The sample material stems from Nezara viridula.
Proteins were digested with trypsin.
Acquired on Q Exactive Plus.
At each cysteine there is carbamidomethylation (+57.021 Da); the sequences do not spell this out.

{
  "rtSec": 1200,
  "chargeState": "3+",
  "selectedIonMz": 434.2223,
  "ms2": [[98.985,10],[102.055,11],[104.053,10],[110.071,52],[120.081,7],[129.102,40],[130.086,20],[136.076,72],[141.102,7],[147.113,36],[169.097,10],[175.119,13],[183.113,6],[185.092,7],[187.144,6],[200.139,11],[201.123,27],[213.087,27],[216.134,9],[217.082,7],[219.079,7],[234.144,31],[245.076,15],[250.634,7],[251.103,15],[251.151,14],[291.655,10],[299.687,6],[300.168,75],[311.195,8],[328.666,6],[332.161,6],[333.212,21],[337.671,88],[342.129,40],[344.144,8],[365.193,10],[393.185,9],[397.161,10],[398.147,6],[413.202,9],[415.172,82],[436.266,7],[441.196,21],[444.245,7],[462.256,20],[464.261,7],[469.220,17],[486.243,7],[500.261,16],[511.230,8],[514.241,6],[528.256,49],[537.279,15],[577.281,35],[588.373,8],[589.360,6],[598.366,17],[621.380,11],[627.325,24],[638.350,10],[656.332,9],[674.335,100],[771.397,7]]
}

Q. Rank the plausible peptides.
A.
1. YNHLVPDEVSK | almost certain

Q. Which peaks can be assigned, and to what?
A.
mz,ion
674.34,y6
337.67,y6²⁺
415.17,b3
136.08,imm Y
110.07,imm H
528.26,b4
129.10,y1-H2O
342.13,int(PDE)
147.11,y1
577.28,y5
234.14,y2
213.09,int(PD)
627.33,b5
441.20,int(VPDE)
333.21,y3
130.09,y1-NH3
462.26,y4
500.26,a4
245.08,int(DE)
251.15,int(HL)
102.06,imm E
365.19,int(NHL)
397.16,b3-H2O
216.13,y2-H2O
511.23,b4-NH3
344.14,int(DEV)
464.26,int(NHLV)
217.08,int(DE-CO)
444.25,y4-H2O
185.09,int(PD-CO)
398.15,b3-NH3
328.67,y6-H2O²⁺

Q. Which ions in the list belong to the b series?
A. b3, b4 and b5.

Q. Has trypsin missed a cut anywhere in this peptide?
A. Zero missed sites.

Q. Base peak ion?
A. The peak at m/z 674.335 belongs to y6, i.e. the last 6 residues (PDEVSK), charge 1+.

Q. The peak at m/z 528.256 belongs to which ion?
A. The peak at m/z 528.256 is assigned to b4, which represents the first 4 residues (YNHL), charge 1+.